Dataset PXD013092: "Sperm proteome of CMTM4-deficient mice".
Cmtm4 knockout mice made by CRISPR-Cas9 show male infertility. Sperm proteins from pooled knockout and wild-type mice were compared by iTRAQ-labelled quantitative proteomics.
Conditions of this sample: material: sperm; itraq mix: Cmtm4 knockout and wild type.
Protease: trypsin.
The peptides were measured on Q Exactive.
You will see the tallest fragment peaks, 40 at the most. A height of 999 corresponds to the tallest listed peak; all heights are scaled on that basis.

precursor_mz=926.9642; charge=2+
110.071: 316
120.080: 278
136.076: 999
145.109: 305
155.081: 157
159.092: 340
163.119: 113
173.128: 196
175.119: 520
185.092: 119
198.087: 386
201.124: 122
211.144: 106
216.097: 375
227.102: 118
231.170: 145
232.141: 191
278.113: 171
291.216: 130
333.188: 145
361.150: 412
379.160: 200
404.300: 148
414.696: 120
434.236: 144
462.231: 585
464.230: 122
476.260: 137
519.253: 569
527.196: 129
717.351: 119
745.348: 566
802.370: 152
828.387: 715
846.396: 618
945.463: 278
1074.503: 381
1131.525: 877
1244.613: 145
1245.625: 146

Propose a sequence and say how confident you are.
1) [+144.1021]-STEGPETVEGIYNTVL [confident]

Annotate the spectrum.
immonium Y 136.076, b10 1131.525, b7-H2O 828.387, b7 846.396, b3 462.231, b4 519.253, b6 745.348, internal YNT-H2O 361.150, internal NT-H2O 198.087, b9 1074.503, internal NT 216.097, whole tag 145.109, b8 945.463, internal YNT 379.160, internal TV-CO 173.128, b1 232.141, internal YN 278.113, internal GP 155.081, b11 iso1 1245.625, y2 231.170, b11 1244.613, b2 333.188, a3 434.236, internal TV 201.124, a6 717.351, internal PE 227.102